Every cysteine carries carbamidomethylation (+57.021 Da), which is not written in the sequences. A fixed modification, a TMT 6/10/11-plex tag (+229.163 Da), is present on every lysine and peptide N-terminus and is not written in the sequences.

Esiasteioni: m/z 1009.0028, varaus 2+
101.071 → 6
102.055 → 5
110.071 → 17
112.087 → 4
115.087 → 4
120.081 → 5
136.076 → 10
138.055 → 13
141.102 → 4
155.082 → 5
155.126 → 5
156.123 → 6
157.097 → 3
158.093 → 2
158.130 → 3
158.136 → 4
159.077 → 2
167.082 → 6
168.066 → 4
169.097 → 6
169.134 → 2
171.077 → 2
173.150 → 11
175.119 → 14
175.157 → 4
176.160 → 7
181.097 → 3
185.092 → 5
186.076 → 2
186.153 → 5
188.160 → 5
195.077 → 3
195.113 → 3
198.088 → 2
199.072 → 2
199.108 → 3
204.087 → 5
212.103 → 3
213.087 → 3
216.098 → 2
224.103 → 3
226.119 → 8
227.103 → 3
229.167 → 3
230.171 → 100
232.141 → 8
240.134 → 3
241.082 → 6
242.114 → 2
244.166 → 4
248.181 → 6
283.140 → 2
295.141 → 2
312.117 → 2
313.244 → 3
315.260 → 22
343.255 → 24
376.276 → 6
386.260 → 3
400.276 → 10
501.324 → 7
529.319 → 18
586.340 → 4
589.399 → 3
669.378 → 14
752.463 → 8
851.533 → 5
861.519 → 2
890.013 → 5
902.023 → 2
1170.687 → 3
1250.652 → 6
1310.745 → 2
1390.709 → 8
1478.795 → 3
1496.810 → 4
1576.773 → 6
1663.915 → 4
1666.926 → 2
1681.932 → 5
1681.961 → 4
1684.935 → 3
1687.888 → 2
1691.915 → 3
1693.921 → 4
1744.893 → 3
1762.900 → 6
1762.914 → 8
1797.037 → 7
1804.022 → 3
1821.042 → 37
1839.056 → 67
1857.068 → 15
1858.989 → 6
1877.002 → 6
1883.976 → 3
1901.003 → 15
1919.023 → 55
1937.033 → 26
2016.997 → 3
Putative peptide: IGEGT[Phospho]Y[Phospho]GVVYKGR - 0.99
Mods: phosphorylation on T5 and phosphorylation on Y6 | Chemical formula: C79[13C]8H141N19[15N]2O29P2 | Calculated mass: 2015.9888 Da | Error: +1.1 ppm | Backbone bonds with an ion: 10 of 12 | Source protein: Cyclin-dependent kinase 1 (CDK1, P06493) | Protein positions: 10-22 | Protein's organism: Homo sapiens | Order not shown by the fragments: Y6-V8
Assigned peaks: 102.055 [immonium E], 112.087 [immonium R-NH3], 136.076 [immonium Y], 158.093 [y1-NH3], 175.119 [y1], 230.171 [tag ion], 232.141 [y2], 315.260 [a1], 343.255 [b1], 400.276 [b2], 501.324 [a3], 529.319 [b3], 586.340 [b4], 589.399 [y3], 669.378 [b5-H3PO4], 752.463 [y4], 851.533 [y5], 1250.652 [y8], 1390.709 [y10-H3PO4], 1576.773 [y12-H3PO4], 1687.888 [b11-H3PO4], 2016.997 [prec]

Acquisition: The sample was prepared from Homo sapiens. Experimental condition: strain: iPSC line with NKX2-1 GFP and SFTPC tdTomato reporters; material: iPSC-derived alveolar epithelial type 2 cells; genotype: doxycycline-inducible KRAS G12D in AAVS1; extract: phosphopeptide enrichment; tmt mix: doxycycline vs vehicle. Proteins were cut into peptides with trypsin. Mass spectrometer used: Q Exactive HF-X. Processing: isotope clusters collapsed and converted to charge 1; other peaks left as measured.